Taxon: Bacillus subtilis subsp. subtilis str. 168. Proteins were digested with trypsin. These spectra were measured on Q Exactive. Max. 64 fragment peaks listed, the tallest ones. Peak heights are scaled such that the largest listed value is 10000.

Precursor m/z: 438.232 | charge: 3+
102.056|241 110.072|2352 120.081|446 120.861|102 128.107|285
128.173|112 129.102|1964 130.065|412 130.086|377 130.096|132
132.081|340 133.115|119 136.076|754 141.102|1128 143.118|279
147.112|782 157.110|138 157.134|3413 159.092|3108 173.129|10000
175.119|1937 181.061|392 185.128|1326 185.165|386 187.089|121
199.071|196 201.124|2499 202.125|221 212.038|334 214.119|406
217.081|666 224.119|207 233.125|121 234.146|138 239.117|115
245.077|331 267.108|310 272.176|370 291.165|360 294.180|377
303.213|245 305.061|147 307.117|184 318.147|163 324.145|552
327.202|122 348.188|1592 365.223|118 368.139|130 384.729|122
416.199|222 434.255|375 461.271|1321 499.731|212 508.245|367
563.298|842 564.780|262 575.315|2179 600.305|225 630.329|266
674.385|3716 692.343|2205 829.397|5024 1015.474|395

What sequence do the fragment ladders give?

At charge 3+, a precursor m/z of 438.232 gives a neutral mass of 1311.674 Da.

Take water plus a proton (19.018) as the start and read the y series from the C-terminus:
y1 175.119: +156.101 = R
y2 303.213: +128.094 = K
y3 434.255: +131.042 = M
y4 563.298: +129.043 = E
y5 692.343: +129.045 = E
y6 829.397: +137.054 = H
y7 1015.474: +186.077 = W
From the final y ion to the full peptide (MH+): 297.21 = a gap, left open

Result: [gap 297.21]WHEEMKR, incomplete where a mass is shown.

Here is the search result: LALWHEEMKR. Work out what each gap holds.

297.21: LAL, 297.205 by calculation
Total: 1311.676 Da calculated, 1311.674 Da from the precursor.

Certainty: 0.99
Peak labels:
102.056 → imm. E
110.072 → imm. H
157.110 → y1-H2O
157.134 → a2
159.092 → imm. W
175.119 → y1
185.128 → b2
303.213 → y2
434.255 → y3
499.731 → y7-NH3^2+
508.245 → y7^2+
563.298 → y4
564.780 → y8^2+
600.305 → y9^2+
692.343 → y5
829.397 → y6
1015.474 → y7